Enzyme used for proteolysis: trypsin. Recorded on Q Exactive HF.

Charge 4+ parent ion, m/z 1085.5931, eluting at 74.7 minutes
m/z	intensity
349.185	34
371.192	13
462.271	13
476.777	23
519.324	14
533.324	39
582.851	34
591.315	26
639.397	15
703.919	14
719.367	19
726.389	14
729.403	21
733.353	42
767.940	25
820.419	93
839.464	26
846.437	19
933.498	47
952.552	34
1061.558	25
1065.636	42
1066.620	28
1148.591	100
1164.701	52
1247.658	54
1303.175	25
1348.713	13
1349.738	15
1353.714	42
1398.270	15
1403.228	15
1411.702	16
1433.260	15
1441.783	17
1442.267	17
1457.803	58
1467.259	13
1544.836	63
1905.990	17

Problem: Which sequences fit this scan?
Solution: VPQKSADILIVLEQVTGNAETVKDFVSPIVSQLTQELSSR (confidence 99%)

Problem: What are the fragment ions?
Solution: 349.19 y3; 462.27 y4; 591.32 y5; 719.37 y6; 820.42 y7; 933.50 y8; 1061.56 y9; 1148.59 y10; 1247.66 y11; 1457.80 y13; 729.40 y13²⁺; 1544.84 y14; 1905.99 y17; 1303.18 y24²⁺; 1353.71 y25²⁺; 1403.23 y26²⁺; 1467.26 y27²⁺; 726.39 b7; 839.46 b8; 952.55 b9; 476.78 b9²⁺; 1065.64 b10; 533.32 b10²⁺; 1164.70 b11; 582.85 b11²⁺; 639.40 b12²⁺; 703.92 b13²⁺; 767.94 b14²⁺; 1348.71 b25²⁺; 1398.27 b26²⁺; 1441.78 b27²⁺; 1433.26 b27-NH3²⁺; 371.19 LEQ internal